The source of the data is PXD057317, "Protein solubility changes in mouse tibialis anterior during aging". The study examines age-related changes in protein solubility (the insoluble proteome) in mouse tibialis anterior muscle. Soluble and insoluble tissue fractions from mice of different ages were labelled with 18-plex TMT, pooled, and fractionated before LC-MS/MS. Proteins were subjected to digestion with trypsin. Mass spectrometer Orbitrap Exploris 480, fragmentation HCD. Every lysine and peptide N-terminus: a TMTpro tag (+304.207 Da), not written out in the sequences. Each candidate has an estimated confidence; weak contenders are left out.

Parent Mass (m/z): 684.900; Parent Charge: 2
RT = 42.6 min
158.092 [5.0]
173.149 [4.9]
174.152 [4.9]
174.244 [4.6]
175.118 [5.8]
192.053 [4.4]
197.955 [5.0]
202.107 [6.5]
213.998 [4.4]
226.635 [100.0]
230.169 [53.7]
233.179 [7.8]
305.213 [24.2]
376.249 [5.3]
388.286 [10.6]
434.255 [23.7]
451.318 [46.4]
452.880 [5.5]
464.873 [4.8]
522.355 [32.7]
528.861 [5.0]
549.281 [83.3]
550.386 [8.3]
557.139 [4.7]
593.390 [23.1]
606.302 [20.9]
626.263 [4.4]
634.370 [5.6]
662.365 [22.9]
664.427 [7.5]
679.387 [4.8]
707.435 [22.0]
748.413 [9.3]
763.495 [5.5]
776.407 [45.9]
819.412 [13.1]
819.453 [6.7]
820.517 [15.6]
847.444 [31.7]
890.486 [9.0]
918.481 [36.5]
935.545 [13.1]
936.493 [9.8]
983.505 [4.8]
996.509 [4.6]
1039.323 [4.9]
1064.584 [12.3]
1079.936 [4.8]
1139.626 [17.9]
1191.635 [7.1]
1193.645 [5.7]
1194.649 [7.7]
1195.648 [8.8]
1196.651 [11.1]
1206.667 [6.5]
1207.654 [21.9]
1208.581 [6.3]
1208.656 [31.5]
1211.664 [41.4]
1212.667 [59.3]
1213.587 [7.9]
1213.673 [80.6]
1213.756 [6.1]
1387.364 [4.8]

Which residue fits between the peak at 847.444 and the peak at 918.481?
The distance between the peaks is 71.037, which fits the residue mass of alanine (A), 71.037.

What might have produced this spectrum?
EDINAAK (99%)

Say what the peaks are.
  549.28 b2
  451.32 y1
  776.41 b4
  918.48 b6
  522.36 y2
  847.44 b5
  305.21 whole tag
  434.26 b1
  593.39 y3
  662.37 b3
  707.44 y4
  820.52 y5
  935.55 y6
  748.41 a4
  890.49 a6
  819.45 a5
  634.37 a3

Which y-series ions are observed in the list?
y1, y2, y3, y4, y5 and y6.

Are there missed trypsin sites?
There are none.